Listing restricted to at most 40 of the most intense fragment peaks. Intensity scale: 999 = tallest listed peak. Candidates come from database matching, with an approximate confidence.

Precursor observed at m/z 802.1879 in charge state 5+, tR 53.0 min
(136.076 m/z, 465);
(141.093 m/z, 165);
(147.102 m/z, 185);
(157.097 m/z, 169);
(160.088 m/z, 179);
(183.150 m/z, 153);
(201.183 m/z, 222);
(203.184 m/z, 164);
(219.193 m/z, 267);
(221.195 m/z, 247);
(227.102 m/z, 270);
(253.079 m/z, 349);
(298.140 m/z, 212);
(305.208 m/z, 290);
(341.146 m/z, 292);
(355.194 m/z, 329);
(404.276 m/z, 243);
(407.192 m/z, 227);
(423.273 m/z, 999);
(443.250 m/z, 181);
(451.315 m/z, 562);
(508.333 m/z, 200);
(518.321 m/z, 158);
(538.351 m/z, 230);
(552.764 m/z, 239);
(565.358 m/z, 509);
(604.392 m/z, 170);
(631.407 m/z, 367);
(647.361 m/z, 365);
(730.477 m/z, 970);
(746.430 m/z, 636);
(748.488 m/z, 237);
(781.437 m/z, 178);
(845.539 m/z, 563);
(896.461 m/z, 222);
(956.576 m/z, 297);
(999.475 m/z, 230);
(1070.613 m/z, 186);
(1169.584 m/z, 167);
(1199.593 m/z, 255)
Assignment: [iTRAQ8plex]-QVDVPIMTN[Deamidated]DDC[Carbamidomethyl]DAVYGIVGN[Deamidated]GVVC[Carbamidomethyl]IDSEGGK[iTRAQ8plex] - uncertain, 45%; [iTRAQ8plex]-QVDVPIMTNDDC[Carbamidomethyl]DAVYGIVGN[Deamidated]GVVC[Carbamidomethyl]IDSEGGK[iTRAQ8plex] with an M+1 precursor - outside chance, 25%; [iTRAQ8plex]-QVDVPIMTN[Deamidated]DDC[Carbamidomethyl]DAVYGIVGNGVVC[Carbamidomethyl]IDSEGGK[iTRAQ8plex] with an M+1 precursor - outside chance, 5%; another sequence or form - outside chance, 25%
The 1 Da shift has two readings: isotope or deamidation.
Fragment assignments (first sequence):
451.315 → y1
508.333 → y2
565.358 → y3
781.437 → y5
896.461 → y6
1169.584 → y8
647.361 → b3
746.430 → b4
956.576 → b6
136.076 → imm Y

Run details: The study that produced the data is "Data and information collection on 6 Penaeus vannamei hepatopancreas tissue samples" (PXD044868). This sample is of Penaeus vannamei origin. The sample: material: hepatopancreas; treatment: white spot syndrome virus infection; time: 12 h post infection. The protease used was trypsin. Spectra from Q Exactive HF.